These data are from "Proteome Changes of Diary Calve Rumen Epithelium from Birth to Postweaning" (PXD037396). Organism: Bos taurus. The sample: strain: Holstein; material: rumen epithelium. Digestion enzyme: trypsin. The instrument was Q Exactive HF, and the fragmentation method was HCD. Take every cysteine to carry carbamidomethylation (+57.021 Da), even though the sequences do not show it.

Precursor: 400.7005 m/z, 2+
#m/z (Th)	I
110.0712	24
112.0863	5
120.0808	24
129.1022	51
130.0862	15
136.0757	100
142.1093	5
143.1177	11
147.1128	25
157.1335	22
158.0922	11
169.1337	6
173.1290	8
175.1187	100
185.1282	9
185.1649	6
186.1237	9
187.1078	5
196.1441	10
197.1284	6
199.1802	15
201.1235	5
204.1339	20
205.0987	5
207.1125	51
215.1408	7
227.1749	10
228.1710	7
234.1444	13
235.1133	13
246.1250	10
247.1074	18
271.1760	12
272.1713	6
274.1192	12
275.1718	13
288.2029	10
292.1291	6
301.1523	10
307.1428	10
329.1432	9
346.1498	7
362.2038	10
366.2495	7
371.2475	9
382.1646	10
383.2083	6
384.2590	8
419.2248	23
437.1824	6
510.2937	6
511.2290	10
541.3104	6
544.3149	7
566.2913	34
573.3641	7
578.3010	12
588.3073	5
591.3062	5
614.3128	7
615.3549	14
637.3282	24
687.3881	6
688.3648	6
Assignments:
147.1128	y1
204.1339	y2
275.1718	y3
362.2038	y4
419.2248	y5
566.2913	y6
637.3282	y7
129.1022	y1-H2O
130.0862	y1-NH3
186.1237	y2-H2O
187.1078	y2-NH3
207.1125	a2
274.1192	internal-FGS-H2O
292.1291	internal-FGS
120.0808	immonium F
136.0757	immonium Y
Matches:
1. YAFGSAGK, probability 0.99
Modified residues: none; Formula: C37H53N9O11; Precursor mass error: -0.0 ppm; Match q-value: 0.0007; Organism: Bos taurus; Measured neutral mass: 799.386 Da